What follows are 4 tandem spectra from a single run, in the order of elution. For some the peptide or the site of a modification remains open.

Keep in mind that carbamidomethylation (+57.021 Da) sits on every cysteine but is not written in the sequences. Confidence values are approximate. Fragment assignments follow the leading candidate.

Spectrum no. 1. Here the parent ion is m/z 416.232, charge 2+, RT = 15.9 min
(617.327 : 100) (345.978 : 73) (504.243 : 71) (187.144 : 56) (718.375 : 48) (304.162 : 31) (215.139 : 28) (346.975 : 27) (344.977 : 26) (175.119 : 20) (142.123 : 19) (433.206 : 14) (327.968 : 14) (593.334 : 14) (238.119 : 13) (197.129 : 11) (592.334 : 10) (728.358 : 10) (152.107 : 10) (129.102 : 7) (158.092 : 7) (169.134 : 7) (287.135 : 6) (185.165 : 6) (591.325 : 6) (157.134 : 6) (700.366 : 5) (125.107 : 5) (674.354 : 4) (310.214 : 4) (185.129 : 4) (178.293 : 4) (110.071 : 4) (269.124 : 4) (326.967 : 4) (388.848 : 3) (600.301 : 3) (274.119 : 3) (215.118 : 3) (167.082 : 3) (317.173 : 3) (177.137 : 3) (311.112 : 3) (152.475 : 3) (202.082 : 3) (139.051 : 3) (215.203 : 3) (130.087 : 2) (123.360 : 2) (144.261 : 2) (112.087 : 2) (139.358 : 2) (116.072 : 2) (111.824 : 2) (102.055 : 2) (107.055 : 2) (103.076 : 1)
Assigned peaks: y1 at 175.119 | y2 at 304.162 | y3 at 433.206 | y4 at 504.243 | y5 at 617.327 | y6 at 718.375 | b2 at 215.139 | y1-NH3 at 158.092 | y2-NH3 at 287.135 | y5-NH3 at 600.301 | y6-H2O at 700.366 | b2-H2O at 197.129 | b3-H2O at 310.214 | a2 at 187.144 | int. IA-CO at 157.134 | int. IA at 185.129 | imm(E) at 102.055 | imm(R-NH3) at 112.087
Call: LTIAEER
Probability correct: 98%
Calculated mass: 830.4498 Da | Bonds covered: 6 of 6

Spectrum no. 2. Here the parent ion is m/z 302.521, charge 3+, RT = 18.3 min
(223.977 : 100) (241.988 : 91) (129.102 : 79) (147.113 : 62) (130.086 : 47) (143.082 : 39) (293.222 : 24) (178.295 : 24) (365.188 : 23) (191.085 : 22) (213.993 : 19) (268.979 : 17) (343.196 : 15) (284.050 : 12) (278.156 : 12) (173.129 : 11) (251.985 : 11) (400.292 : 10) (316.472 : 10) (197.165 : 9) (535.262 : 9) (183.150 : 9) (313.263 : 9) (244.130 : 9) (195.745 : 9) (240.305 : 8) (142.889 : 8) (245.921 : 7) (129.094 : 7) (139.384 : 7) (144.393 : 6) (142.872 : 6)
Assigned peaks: no ion series assigned
Call: not identified

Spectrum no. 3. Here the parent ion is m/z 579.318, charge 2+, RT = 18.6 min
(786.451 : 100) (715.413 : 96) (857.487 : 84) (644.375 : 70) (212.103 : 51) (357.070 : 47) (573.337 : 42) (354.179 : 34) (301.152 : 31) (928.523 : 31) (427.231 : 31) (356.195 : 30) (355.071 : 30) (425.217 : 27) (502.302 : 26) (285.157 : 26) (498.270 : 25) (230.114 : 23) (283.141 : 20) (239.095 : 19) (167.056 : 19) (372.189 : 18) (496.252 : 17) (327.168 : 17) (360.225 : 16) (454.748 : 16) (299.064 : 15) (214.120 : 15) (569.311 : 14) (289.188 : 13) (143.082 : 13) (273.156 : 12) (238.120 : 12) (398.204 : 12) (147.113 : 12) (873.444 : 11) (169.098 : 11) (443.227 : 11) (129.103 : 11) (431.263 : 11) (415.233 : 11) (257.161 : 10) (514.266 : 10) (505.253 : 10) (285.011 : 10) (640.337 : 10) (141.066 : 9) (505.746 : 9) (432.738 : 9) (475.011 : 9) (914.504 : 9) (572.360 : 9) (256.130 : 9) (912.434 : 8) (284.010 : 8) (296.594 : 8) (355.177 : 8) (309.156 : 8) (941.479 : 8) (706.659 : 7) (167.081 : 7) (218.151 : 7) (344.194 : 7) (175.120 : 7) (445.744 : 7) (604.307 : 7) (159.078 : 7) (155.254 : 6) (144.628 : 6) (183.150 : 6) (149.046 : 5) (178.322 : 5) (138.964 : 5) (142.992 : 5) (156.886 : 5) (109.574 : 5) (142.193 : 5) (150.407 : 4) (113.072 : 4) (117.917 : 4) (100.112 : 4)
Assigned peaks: no ion series assigned
Call: none found

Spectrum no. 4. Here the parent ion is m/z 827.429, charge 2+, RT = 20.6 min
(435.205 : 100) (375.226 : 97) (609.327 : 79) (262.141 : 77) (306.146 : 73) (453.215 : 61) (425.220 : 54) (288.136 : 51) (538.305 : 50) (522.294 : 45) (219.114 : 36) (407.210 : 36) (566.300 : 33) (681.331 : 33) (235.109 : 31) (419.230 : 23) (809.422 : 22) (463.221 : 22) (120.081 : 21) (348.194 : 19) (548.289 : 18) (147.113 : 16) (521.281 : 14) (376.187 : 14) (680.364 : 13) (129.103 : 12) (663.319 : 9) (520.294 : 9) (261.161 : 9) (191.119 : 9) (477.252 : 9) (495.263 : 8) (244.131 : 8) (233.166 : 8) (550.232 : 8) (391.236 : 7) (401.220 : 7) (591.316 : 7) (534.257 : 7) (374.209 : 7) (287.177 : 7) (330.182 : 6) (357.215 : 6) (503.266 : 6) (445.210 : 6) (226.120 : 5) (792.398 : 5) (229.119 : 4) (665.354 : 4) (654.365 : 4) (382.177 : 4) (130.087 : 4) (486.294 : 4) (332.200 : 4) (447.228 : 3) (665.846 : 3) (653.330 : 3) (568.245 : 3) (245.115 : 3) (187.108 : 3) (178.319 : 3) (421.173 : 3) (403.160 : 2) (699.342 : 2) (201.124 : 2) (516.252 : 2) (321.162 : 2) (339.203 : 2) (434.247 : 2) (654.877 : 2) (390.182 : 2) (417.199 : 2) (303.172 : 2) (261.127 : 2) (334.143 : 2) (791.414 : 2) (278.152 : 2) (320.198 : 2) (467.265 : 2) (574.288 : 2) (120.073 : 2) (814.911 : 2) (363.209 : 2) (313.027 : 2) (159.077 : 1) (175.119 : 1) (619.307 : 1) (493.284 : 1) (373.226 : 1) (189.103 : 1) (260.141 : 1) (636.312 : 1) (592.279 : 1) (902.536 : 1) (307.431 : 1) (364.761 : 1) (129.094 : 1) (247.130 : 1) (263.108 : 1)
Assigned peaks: no ion series assigned
Call: no peptide assigned

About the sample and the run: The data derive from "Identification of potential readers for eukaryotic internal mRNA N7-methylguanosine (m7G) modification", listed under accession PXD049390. The sample was prepared from Homo sapiens. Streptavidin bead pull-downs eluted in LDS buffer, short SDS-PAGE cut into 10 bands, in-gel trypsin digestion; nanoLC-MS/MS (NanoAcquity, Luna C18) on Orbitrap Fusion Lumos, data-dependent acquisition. Recorded for this sample: strain: HepG2; material: cell lysate; extract: biotinylated RNA probe streptavidin pull-down; fraction: gel band 07. The digestion used trypsin. MS instrument: Orbitrap Fusion Lumos.